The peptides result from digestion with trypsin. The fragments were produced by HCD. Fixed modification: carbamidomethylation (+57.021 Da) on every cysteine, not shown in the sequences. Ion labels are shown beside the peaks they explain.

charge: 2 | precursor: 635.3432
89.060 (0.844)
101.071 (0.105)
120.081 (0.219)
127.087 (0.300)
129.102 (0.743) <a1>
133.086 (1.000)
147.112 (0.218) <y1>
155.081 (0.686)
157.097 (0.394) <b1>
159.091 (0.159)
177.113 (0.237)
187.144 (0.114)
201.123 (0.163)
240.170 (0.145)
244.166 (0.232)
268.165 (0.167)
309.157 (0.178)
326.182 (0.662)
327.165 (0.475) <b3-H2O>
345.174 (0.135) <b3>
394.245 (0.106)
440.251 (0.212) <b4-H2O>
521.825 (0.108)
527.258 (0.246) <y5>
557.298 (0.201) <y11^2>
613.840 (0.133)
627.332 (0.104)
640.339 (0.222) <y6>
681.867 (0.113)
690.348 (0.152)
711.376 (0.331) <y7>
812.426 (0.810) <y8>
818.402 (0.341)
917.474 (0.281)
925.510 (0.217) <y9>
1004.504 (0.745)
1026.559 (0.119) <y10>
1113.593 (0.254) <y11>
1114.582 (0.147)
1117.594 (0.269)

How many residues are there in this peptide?
Peptide length = 12 residues.

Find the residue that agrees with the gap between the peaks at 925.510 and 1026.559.
Here the gap is 101.049, a match for threonine (T) with its residue mass of 101.048.

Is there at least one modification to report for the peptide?
Modified: yes (carbamylation on the N-terminus).

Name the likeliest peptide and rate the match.
[+43.0058]-ISTITALGHEGK [near certain]

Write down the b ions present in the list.
b1 and b3.